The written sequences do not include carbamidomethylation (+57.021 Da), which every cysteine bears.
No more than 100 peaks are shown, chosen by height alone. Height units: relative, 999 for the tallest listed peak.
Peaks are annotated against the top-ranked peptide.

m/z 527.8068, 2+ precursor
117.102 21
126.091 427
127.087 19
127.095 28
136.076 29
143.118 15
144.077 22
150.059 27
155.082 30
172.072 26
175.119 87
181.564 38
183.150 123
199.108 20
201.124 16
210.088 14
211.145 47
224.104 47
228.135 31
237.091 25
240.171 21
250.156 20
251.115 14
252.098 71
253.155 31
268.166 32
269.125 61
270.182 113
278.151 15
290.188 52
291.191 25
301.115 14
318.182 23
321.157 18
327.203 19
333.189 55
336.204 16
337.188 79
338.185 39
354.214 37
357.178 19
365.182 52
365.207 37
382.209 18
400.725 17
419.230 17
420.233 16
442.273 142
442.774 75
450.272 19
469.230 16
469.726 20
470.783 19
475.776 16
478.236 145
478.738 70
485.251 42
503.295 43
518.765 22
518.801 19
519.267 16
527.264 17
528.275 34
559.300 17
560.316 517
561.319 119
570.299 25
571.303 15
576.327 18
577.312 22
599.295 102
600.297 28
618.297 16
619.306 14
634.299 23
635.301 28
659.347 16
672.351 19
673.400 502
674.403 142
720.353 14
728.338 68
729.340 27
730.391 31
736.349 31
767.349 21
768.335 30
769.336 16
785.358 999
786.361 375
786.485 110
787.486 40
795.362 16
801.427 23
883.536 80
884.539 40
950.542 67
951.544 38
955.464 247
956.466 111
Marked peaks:
175.12	y1+ +R
333.19	y3+ +GT
503.30	y4+ +K[+42.0106]
560.32	y5+ +G
673.40	y6+ +L
786.49	y7+ +I
883.54	y8+ +P
442.27	y8++
470.78	y9++ +G
172.07	b2+ +NG
269.13	b3+ +P
382.21	b4+ +I
251.12	b3-H2O+
252.10	b3-NH3+
365.18	b4-NH3+
144.08	a2+
354.21	a4+
518.80	parent-H2O++
268.17	internal GPI
126.09	immonium K(ac)-NH3
143.12	immonium K(ac)
127.10	immonium K(ac)-NH3 M+1
442.77	y8++ M+1
561.32	y5+ M+1
674.40	y6+ M+1
787.49	y7+ M+1
884.54	y8+ M+1
Top hit: NGPILGK[+42.0106]GTR
P(correct): 99%
Monoisotopic mass: 1053.5931 Da
Precursor mass error: +5.6 ppm
Bond coverage: 8 of 9
Protein match: Nucleoporin NUP133 (NUP133, P36161)
Location: 272-281
Taxon: Saccharomyces cerevisiae
Precursor neutral mass: 1053.599 Da
Residues whose order the peaks leave open: G8-T9

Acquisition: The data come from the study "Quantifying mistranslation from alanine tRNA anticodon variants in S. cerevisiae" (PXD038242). The sample was prepared from Saccharomyces cerevisiae. Conditions of this sample: material: cells; medium: medium lacking leucine and uracil. Peptides were produced with trypsin as the protease. Instrument: Orbitrap Eclipse; fragmentation: HCD.